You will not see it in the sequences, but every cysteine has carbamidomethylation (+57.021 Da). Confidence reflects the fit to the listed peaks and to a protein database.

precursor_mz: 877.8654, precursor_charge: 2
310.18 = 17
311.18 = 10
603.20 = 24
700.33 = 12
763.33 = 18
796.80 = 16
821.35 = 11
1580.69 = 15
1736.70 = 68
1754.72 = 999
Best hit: NDNSGDVTHDNEFYK
Match confidence: strong, 90%
Chemical formula: C73H103N21O30 | Theoretical neutral mass: 1753.7180 Da | Matched intensity: 90% | Cleavages seen: 4 of 14 | Protein: SVP1-like protein 2 (HSV2, P50079) | Taxon: Saccharomyces cerevisiae | Neutral mass: 1753.716 Da
Interpreted peaks: 310.18 = y2 | 603.20 = b6 | 700.33 = y5 | 763.33 = y13^2+ | 1754.72 = parent

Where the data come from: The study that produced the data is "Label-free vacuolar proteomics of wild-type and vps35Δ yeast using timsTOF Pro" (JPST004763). Sampled organism(s): Saccharomyces cerevisiae. The sample: strain: BY4741; material: isolated vacuoles; genotype: vps35 deletion; time: stationary phase. Digestion protease: trypsin. For these measurements the instrument was timsTOF Pro.